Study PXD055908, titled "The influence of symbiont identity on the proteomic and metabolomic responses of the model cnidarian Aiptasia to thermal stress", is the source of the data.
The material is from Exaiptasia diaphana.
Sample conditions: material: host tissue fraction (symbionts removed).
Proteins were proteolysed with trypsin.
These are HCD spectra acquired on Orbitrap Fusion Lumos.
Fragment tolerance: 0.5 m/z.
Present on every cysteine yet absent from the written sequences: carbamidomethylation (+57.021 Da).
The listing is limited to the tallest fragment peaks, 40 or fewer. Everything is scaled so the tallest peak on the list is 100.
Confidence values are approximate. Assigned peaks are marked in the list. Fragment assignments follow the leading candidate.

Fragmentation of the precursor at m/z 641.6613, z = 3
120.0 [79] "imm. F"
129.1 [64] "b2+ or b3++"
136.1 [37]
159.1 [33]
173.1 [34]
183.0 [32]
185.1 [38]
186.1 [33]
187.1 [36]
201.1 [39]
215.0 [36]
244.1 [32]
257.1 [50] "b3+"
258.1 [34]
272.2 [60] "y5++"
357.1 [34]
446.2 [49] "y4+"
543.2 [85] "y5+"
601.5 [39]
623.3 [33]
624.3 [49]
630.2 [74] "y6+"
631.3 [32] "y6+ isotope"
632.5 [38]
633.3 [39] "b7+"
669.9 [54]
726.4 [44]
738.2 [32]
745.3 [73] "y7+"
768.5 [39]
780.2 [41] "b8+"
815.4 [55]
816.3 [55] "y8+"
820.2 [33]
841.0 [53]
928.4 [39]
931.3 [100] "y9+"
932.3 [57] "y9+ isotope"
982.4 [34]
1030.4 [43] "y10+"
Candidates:
- AGQAFTGFIVDADSPGITR	99%
Mods: none
Formula: C85H131N23O28
Cleavages seen: 10 of 18
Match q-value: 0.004
From protein: Medium-chain specific acyl-CoA dehydrogenase, mitochondrial (A0A913XUA5)
Residues: 221-239
Taxon: Exaiptasia diaphana
Order not fixed by the main ion series: A1-Q3, A4-G7, G16-R19